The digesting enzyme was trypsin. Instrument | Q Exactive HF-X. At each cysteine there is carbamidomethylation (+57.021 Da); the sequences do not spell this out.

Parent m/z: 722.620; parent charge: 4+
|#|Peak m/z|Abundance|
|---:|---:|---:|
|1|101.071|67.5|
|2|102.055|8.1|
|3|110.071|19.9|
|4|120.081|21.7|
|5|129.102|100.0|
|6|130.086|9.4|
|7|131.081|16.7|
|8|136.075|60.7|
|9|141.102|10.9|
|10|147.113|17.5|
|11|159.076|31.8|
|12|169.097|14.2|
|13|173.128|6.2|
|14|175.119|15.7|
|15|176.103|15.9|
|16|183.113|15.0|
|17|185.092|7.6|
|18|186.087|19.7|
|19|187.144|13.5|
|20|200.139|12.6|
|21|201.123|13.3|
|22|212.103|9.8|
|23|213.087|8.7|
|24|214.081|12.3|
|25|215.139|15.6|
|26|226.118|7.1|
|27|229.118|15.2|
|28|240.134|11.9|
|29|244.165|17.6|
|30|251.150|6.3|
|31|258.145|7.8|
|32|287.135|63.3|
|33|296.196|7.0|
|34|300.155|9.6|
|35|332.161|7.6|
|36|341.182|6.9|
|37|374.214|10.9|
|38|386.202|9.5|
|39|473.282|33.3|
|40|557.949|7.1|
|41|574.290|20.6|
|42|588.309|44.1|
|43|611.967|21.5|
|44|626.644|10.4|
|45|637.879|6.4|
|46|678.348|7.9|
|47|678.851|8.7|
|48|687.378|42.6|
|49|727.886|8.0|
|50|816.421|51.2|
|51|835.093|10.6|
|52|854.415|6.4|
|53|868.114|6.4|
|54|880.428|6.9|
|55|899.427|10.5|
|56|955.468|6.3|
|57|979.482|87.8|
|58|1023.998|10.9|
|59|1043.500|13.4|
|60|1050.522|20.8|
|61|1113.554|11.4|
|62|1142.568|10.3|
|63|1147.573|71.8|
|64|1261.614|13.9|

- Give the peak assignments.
  175.119: y1 +R
374.214: y3 +QA
473.282: y4 +V
588.309: y5 +D
687.378: y6 +V
816.421: y7 +E
979.482: y8 +Y
1050.522: y9 +A
1147.573: y10 +P
574.290: y10^2
1261.614: y11 +N
955.468: y16^2
1023.998: y17^2 +H
159.076: b2 +TG
287.135: b3 +Q
386.202: b4 +V
131.081: a2
141.102: internal PA-CO
169.097: internal PA
173.128: internal VT-CO
183.113: internal VT-H2O
186.087: internal GQ
187.144: internal TL-CO
201.123: internal VT
212.103: internal NP
215.139: internal TL
229.118: internal LD
240.134: internal EK-H2O
251.150: internal HL
258.145: internal EK
332.161: internal PAY
101.071: immonium Q
102.055: immonium E
110.071: immonium H
136.075: immonium Y

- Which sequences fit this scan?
  1. TGQVTLLQHLDYEKNPAYEVDVQAR | very high